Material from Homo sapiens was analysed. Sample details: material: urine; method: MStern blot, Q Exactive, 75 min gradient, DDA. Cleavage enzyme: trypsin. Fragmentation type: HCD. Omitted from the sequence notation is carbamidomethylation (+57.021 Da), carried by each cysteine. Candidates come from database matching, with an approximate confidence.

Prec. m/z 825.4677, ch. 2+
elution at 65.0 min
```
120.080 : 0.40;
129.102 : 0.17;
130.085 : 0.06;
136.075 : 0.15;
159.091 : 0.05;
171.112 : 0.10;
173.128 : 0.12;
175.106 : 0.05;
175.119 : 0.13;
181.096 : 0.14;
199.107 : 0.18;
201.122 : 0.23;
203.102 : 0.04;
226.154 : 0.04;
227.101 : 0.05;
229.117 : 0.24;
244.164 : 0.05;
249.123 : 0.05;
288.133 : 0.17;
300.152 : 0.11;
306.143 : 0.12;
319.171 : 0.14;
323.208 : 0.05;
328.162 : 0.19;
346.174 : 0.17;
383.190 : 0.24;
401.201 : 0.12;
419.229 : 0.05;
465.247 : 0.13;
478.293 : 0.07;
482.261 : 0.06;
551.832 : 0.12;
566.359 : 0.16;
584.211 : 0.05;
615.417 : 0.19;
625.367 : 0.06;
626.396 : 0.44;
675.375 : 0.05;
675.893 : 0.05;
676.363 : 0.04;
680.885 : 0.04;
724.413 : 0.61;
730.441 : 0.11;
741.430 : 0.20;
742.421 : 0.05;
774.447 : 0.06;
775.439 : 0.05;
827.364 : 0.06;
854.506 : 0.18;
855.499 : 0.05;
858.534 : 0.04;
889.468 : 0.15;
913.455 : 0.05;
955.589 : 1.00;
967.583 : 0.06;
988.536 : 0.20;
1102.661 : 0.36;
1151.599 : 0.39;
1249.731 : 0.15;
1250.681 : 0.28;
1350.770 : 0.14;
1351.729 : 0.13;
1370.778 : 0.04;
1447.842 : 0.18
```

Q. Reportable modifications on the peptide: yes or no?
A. No reportable modification.

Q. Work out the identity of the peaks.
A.
* 120.080 = imm. F
* 171.112 = TP-CO internal
* 175.106 = a2
* 175.119 = y1
* 181.096 = TP-H2O internal
* 199.107 = TP internal
* 201.122 = DI-CO internal
* 203.102 = b2
* 226.154 = PK internal
* 229.117 = DI internal
* 249.123 = TF internal
* 300.152 = b3
* 328.162 = PTF-H2O internal
* 346.174 = PTF internal
* 383.190 = b4-H2O
* 401.201 = b4
* 478.293 = y8^2+
* 551.832 = y9^2+
* 615.417 = y5
* 625.367 = y10^2+
* 675.893 = y11^2+
* 724.413 = y12^2+
* 730.441 = y6
* 858.534 = y7
* 955.589 = y8
* 1102.661 = y9
* 1249.731 = y10
* 1350.770 = y11
* 1447.842 = y12

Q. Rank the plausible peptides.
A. TTPTFFPKDILTLR (very strong)